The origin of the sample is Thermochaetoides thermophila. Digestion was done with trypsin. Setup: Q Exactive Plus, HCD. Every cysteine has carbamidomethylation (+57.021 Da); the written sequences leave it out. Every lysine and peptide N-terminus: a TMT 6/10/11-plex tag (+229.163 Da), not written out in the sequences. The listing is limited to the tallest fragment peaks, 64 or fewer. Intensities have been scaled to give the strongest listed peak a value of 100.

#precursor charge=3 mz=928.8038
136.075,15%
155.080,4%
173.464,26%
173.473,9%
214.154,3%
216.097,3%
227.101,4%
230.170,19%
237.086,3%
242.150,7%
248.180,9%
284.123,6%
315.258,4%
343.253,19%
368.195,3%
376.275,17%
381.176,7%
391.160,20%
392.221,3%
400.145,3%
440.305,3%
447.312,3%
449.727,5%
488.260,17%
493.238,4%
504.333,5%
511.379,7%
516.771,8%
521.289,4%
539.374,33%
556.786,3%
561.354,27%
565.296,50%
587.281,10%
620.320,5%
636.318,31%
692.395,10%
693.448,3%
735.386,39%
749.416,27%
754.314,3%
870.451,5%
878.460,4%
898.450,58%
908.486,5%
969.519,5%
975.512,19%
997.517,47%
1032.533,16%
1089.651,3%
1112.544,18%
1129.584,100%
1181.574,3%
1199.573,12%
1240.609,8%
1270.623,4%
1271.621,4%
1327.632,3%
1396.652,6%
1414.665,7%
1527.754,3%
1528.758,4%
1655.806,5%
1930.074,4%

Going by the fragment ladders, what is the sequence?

Precursor neutral mass is 2783.390 Da (m/z 928.8038, charge state 3+).

y ladder (C-terminus first), start = water + proton (19.018):
y1 376.275: +357.257 = K(+229.16)
y2 504.333: +128.058 = Q
y3 561.354: +57.021 = G
y4 692.395: +131.041 = M
y5 749.416: +57.021 = G
y6 878.460: +129.044 = E
y7 975.512: +97.052 = P
y8 1032.533: +57.021 = G
y9 1129.584: +97.051 = P
Delta (MH+ - last y): 1654.81 = an unresolved gap

b ladder, read from the N-terminal end, beginning with a proton (1.007):
b(n) 521.289: +520.282 = a gap, perhaps Q + Y, after taking off the terminal +229.16
b(n) 636.318: +115.029 = D
b(n) 735.386: +99.068 = V
b(n) 898.450: +163.064 = Y
b(n) 997.517: +99.067 = V
b(n) 1112.544: +115.027 = tentatively D
b(n) 1199.573: +87.029 = S
b(n) 1270.623: +71.050 = A
b(n) 1327.632: +57.009 = G
b(n) 1414.665: +87.033 = S
b(n) 1527.754: +113.089 = L/I
b(n) 1655.806: +128.052 = Q

Together the steps give <520.282>DVYV<115.027>SAGSLQPGPEGMGQK, with each open stretch written as its mass. Any L could be I.

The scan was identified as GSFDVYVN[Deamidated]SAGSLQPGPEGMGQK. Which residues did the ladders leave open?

520.282 = [TMT6plex]-GSF (calculated 520.285)
115.027 = N[Deamidated] (calculated 115.027)
Whole peptide: calculated 2783.384 Da, measured 2783.390.

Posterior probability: 99%
Annotation: 1129.584 = y9, 898.450 = b6, 565.296 = y9²⁺, 997.517 = b7, 735.386 = b5, 636.318 = b4, 561.354 = y3, 749.416 = y5, 230.170 = whole tag, 975.512 = y7, 1112.544 = b8, 488.260 = y7²⁺, 376.275 = y1, 1032.533 = y8, 136.075 = Y immonium, 1199.573 = b9, 692.395 = y4, 516.771 = y8²⁺, 1240.609 = y10-NH3, 1414.665 = b12, 242.150 = LQ internal, 381.176 = PGPE internal, 284.123 = GPE internal, 1396.652 = b12-H2O, 969.519 = a7, 504.333 = y2, 620.320 = y10-H2O²⁺, 1655.806 = b14, 870.451 = a6, 1271.621 = b10+i, 227.101 = PE internal, 155.080 = PG internal, 1528.758 = b13+i, 1270.623 = b10, 878.460 = y6, 521.289 = b3, 216.097 = SAG internal, 1327.632 = b11, 1181.574 = b9-H2O, 1527.754 = b13, 556.786 = y9-NH3²⁺, 214.154 = LQ-CO internal